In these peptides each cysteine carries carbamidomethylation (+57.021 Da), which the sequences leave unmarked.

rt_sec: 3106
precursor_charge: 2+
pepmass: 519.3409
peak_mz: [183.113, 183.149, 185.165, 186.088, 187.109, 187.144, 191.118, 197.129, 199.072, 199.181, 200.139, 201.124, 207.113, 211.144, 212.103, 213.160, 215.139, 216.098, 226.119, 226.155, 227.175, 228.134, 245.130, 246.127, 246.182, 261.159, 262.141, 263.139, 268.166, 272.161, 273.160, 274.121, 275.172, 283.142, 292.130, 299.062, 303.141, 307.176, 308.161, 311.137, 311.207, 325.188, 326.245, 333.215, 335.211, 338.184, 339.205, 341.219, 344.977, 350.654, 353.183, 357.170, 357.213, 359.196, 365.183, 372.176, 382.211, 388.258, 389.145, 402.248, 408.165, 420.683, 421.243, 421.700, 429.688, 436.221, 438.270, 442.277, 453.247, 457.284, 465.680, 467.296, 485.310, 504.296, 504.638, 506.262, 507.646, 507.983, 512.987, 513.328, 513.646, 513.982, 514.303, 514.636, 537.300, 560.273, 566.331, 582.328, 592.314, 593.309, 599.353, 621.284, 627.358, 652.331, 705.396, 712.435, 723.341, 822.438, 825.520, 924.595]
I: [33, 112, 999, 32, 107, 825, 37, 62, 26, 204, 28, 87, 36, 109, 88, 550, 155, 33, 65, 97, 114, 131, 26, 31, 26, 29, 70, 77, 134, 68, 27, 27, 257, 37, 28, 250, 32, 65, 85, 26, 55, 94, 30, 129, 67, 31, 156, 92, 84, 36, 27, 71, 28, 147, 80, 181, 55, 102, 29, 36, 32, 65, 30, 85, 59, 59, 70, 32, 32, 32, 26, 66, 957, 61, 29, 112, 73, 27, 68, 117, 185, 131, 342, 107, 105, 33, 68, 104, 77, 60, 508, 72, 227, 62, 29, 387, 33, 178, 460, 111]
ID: IVIINPLGAK
ID confidence: very strong
Not ruled out: n/a
Modifications: none
Peak annotations: y3 (275.172), y4 (388.258), y5 (485.310), y6 (599.353), y7 (712.435), y8 (825.520), y9 (924.595), b2 (213.160), b3 (326.245), y2-18 (200.139), y2-17 (201.124), y6-17 (582.328), a2 (185.165), internal PLG (268.166), internal INP (325.188), internal PLGA (339.205), internal IIN (341.219), internal NPLG (382.211), internal IINP (438.270)

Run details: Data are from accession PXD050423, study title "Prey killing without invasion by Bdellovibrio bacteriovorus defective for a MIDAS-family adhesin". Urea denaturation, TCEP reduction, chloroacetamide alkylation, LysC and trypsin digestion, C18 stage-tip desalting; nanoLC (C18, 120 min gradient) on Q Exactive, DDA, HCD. Conditions of this sample: organism: Escherichia coli prey with Bdellovibrio bacteriovorus predator; strain: B. bacteriovorus HD100 Δbd0875 on E. coli S17-1; material: empty bdelloplasts enriched by Percoll gradient; genotype: predator deletion of bd0875 (MIDAS adhesin). Peptides were generated by digestion with trypsin. Instrument = Q Exactive; fragmentation = HCD.